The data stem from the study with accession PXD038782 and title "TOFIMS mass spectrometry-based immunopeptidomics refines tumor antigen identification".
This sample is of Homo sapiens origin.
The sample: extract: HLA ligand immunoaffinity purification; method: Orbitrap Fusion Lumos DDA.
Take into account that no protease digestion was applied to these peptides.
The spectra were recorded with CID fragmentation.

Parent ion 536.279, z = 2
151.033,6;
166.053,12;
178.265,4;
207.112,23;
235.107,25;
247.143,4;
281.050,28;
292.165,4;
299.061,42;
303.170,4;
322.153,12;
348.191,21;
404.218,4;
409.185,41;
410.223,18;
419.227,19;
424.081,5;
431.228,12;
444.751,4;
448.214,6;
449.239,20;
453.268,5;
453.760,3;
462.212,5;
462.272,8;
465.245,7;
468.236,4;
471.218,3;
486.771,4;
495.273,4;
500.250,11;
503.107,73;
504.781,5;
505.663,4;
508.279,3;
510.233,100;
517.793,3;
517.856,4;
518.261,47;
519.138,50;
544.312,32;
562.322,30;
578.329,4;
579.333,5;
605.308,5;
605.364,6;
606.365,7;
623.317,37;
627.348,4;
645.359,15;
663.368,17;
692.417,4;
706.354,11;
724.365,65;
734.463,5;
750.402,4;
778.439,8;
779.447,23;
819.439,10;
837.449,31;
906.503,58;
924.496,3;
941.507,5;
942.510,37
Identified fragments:
mz,ion
166.053,y1
207.112,a2
235.107,b2
322.153,y2
348.191,b3
409.185,y3
410.223,y7-H2O++
419.227,y7++
431.228,b4-H2O
444.751,b8-H2O++
449.239,b4
453.760,b8++
510.233,y4
544.312,b5-H2O
562.322,b5
605.308,y5-H2O
623.317,y5
645.359,b6-H2O
663.368,b6
706.354,y6-H2O
724.365,y6
750.402,b7
819.439,y7-H2O
837.449,y7
906.503,b8
Candidate: AYLTLTSRM(ox)
Est. probability: 99%
Runners-up: nothing close
Mods: oxidation on M9 | Theoretical neutral mass: 1070.5430 Da | Explained intensity: 58% | Bonds covered: 7 of 8 | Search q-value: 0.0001 | Source protein: Telomere-associated protein RIF1 (RIF1, Q5UIP0) | Protein positions: 29-37 | Order not fixed by the main ion series: A1-Y2
Probable co-eluting peptide: KYSLIKGNF (2+), giving b2 292.165, y4 465.245, y5 578.329, b5 605.364, y7 778.439, y8 941.507